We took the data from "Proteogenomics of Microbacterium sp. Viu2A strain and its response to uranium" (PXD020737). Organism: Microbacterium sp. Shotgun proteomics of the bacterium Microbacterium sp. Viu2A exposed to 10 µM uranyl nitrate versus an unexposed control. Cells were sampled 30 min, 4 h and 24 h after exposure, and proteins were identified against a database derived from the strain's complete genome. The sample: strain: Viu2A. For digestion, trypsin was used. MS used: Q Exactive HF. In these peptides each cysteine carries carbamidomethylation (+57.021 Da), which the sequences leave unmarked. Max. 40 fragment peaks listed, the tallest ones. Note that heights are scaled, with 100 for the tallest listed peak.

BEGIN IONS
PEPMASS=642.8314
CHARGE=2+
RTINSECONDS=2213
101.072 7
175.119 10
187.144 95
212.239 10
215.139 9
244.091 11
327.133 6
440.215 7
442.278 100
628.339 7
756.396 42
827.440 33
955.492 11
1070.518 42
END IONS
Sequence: TIDGAAGAADPAVR
Probability: 99%
Calculated monoisotopic mass: 1283.6470 Da
Matched intensity: 94%
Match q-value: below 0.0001
Protein: Leucine--tRNA ligase (leuS, A0A4Y4B777)
Measured neutral mass: 1283.648 Da
Residues the ladder does not order: T1-I2, G4-A5, G7-A8, A9-D10, P11-V13
Annotated peaks:
442.278	y4
187.144	a2
1070.518	y12
756.396	y8
827.440	y9
244.091	int. DGA
955.492	y11
175.119	y1
215.139	b2
628.339	y6
440.215	b5-H2O